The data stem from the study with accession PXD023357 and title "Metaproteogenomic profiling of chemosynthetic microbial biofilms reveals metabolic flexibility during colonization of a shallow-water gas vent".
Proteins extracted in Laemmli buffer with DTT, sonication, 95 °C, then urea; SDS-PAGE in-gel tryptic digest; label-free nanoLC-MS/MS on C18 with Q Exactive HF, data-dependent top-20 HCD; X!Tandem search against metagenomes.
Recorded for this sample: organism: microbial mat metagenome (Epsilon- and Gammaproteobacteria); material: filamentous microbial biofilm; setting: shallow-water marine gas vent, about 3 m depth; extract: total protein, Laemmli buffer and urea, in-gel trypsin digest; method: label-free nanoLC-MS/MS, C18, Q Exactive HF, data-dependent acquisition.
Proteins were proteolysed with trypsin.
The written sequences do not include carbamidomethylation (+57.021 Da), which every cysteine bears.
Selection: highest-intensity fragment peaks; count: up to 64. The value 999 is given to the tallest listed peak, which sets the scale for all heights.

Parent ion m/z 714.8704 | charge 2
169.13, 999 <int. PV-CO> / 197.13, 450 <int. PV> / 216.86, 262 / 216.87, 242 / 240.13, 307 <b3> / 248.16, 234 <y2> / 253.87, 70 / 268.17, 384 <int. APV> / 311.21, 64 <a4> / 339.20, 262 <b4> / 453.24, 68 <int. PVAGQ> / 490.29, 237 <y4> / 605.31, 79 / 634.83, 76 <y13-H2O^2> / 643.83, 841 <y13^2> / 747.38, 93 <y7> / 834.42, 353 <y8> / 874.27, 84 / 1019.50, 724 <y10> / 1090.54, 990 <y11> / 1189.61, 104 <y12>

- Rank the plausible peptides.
  AAPVAGQSAADLETK (99%)

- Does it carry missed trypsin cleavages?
  Zero missed sites.

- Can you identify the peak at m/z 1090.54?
  Peak at m/z 1090.54, assigned y11: the last 11 residues (AGQSAADLETK), charge 1+.

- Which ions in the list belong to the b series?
  b3 and b4.

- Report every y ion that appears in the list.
  y2, y4, y7, y8, y10, y11, y12 and y13.